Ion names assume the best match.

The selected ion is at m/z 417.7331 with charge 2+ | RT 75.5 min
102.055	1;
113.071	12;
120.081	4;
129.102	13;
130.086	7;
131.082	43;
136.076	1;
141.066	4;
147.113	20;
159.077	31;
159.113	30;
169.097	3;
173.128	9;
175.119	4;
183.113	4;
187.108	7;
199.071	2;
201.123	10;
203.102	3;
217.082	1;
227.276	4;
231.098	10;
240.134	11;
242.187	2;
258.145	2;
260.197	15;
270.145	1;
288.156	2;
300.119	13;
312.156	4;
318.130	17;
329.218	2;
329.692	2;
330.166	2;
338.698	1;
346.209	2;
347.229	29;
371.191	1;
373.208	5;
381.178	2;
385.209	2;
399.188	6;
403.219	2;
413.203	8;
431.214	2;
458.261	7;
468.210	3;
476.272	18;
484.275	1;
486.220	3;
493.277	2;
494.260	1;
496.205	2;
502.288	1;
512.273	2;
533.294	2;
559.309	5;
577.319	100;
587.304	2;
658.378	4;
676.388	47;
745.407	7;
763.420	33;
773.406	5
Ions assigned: y1 at 147.11, y2 at 260.20, y3 at 347.23, y4 at 476.27, y5 at 577.32, y6 at 676.39, y6(2+) at 338.70, y7 at 763.42, b2 at 159.08, b3 at 258.15, y1-18 at 129.10, y1-17 at 130.09, y2-18 at 242.19, y3-18 at 329.22, y4-18 at 458.26, y5-18 at 559.31, y6-18 at 658.38, y6-18(2+) at 329.69, y7-18 at 745.41, y7-18(2+) at 373.21, b2-18 at 141.07, b3-18 at 240.13, a2 at 131.08, SV-28 internal at 159.11, SV-18 internal at 169.10, VT-28 internal at 173.13, VT-18 internal at 183.11, SV internal at 187.11, ES-18 internal at 199.07, VT internal at 201.12, TE-28 internal at 203.10, ES internal at 217.08, TE internal at 231.10, SVT-18 internal at 270.15, SVT internal at 288.16, TES-18 internal at 300.12, VTE-18 internal at 312.16, TES internal at 318.13, VTE internal at 330.17, TESL internal at 431.21, immonium E at 102.06
Candidate: ASVTESLK [confident, 99%]
Molecular formula: C35H63N9O14
Monoisotopic mass: 833.4494 Da
Precursor mass error: +2.6 ppm
Observed mass: 833.452 Da
Peptide ends: one end was not made by the enzyme

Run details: Proteolytic enzyme: trypsin. Fragmentation was done with HCD.